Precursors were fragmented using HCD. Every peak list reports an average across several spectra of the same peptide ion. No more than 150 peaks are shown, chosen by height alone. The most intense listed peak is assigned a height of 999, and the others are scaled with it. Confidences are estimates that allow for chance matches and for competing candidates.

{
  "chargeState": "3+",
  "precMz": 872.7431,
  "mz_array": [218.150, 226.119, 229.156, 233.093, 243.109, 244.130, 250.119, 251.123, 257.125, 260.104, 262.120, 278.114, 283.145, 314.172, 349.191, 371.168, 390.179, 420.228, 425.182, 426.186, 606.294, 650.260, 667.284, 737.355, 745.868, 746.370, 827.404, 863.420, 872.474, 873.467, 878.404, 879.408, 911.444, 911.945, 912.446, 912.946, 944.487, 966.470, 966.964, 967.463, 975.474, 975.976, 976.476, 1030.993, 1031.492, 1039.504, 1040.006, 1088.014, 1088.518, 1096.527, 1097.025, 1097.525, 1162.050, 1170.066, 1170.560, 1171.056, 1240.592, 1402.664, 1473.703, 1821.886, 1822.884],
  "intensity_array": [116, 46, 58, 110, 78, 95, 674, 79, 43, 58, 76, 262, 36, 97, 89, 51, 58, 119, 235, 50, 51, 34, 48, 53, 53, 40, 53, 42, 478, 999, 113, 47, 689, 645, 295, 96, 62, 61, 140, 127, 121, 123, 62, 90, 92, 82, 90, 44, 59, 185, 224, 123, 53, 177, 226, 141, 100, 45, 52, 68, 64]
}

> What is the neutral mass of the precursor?
With 1.00728 as the proton mass, (m/z − 1.00728) × 3 = 2615.207 Da.

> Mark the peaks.
218.150 is y2 +AK; 349.191 is y3 +M; 420.228 is y4 +A; 606.294 is y6 +GE; 878.404 is y9 +GSQ; 745.868 is y14++; 827.404 is y15++ +Y; 1821.886 is y17 +PA; 911.444 is y17++; 975.474 is y18++ +Q; 1039.504 is y19++ +Q; 1096.527 is y20++ +N; 1170.066 is y21++ +F; 278.114 is b2 +NY; 425.182 is b3 +F; 667.284 is b5 +NQ; 1473.703 is y14-NH3; 737.355 is y14-NH3++; 966.470 is y18-H2O++; 966.964 is y18-NH3++; 1030.993 is y19-NH3++; 1088.014 is y20-NH3++; 260.104 is b2-H2O; 650.260 is b5-NH3; 250.119 is a2; 226.119 is internal-QP; 243.109 is internal-NQ; 257.125 is internal-QQ; 262.120 is internal-FN; 371.168 is internal-NQQ; 390.179 is internal-FNQ; 251.123 is a2 13C; 426.186 is b3 13C; 746.370 is y14++ 13C; 879.408 is y9 13C; 911.945 is y17++ 13C; 912.446 is y17++ 13C2; 912.946 is y17++ 13C3; 967.463 is y18-NH3++ 13C; 975.976 is y18++ 13C; 976.476 is y18++ 13C2; 1031.492 is y19-NH3++ 13C; 1040.006 is y19++ 13C; 1088.518 is y20-NH3++ 13C; 1097.025 is y20++ 13C; 1097.525 is y20++ 13C2; 1170.560 is y21++ 13C; 1171.056 is y21++ 13C2; 1822.884 is y17 13C

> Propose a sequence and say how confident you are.
NYFNQQPAYVLREDGSQGEAMAK - very high

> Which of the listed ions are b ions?
b2, b3 and b5.

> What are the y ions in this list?
y2, y3, y4, y6, y9, y14, y15, y17, y18, y19, y20 and y21.

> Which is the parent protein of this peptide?
Uncharacterized lipoprotein YceB (yceB, P0AB26), residues 145 to 167.

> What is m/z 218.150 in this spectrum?
m/z 218.150 corresponds to y2, i.e. the last 2 residues (AK), charge 1+.